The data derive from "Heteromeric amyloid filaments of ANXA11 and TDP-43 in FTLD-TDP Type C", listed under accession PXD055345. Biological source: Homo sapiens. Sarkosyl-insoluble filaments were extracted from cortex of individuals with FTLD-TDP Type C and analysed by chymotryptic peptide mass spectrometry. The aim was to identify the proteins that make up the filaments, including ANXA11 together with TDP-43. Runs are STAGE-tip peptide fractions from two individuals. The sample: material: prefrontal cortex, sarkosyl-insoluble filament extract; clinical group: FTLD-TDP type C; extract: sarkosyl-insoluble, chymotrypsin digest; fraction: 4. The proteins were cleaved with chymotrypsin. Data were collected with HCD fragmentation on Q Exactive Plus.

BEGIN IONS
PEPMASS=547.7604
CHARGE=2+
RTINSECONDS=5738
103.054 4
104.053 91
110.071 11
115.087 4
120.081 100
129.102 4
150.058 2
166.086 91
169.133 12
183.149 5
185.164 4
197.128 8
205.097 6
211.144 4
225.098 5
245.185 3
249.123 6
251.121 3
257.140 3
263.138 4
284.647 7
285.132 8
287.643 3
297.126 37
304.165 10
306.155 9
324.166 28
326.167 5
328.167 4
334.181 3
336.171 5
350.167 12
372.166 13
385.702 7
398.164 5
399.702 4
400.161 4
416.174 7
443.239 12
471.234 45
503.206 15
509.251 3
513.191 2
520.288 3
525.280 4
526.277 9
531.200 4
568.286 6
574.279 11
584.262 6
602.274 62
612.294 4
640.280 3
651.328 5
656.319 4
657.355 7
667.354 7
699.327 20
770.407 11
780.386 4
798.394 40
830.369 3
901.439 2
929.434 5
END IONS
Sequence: VSHFMPVMF
Conf.: confident, 99%
Runners-up: none in contention
Modifications: none | Calculated monoisotopic mass: 1093.5089 Da | Matched intensity: 79% | Cleavages seen: 6 of 8 | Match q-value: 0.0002 | Protein's organism: Homo sapiens | Order not shown by the fragments: V1-H3
Ion assignments:
104.05  immonium M
110.07  immonium H
120.08  immonium F
166.09  y1
169.13  PV-CO internal
197.13  PV internal
225.10  SH internal
257.14  HF-CO internal
285.13  HF internal
297.13  y2
306.16  b3-H2O
324.17  b3
328.17  MPV internal
350.17  b6++
372.17  SHF internal
399.70  b7++
416.17  HFM internal
443.24  a4
471.23  b4
503.21  SHFM internal
574.28  a5
584.26  b5-H2O
602.27  b5
699.33  b6
780.39  b7-H2O
798.39  b7
901.44  a8
929.43  b8